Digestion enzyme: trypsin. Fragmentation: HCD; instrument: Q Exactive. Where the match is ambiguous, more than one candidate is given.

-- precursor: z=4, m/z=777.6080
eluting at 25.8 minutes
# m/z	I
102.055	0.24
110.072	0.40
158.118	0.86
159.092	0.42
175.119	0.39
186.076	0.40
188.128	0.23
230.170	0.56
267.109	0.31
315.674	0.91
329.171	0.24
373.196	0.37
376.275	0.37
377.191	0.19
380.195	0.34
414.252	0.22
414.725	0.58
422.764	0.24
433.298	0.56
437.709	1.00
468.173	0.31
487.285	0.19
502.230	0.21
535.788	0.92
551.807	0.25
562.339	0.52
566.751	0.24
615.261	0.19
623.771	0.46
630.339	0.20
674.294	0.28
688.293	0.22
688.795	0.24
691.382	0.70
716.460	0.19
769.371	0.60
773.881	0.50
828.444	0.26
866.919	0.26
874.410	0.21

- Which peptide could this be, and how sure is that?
  [+229.1629]-REDEDEENEWGEEEEEQPSK[+229.1629]R
Est. probability: 0.99

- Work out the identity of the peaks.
  175.119 y1 | 716.460 y4 | 422.764 y5²⁺ | 487.285 y6²⁺ | 551.807 y7²⁺ | 773.881 y11²⁺ | 866.919 y12²⁺ | 630.339 b3 | 315.674 b3²⁺ | 380.195 b4²⁺ | 874.410 b5 | 437.709 b5²⁺ | 502.230 b6²⁺ | 566.751 b7²⁺ | 623.771 b8²⁺ | 688.293 b9²⁺ | 414.252 y5-NH3²⁺ | 615.261 b8-NH3²⁺ | 102.055 imm(E) | 159.092 imm(W) | 230.170 whole tag | 688.795 b9²⁺ iso1

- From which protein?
  Spliceosome associated factor 3, U4/U6 recycling protein (Sart3, Q9JLI8), residues 625 to 645.

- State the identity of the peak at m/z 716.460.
  m/z: 716.460 | Ion: y4 | Description: the last 4 residues (PSKR), charge 1+

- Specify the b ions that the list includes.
  b3, b4, b5, b6, b7, b8 and b9.

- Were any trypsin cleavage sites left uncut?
  2, on the C-terminal side of R1 and K20.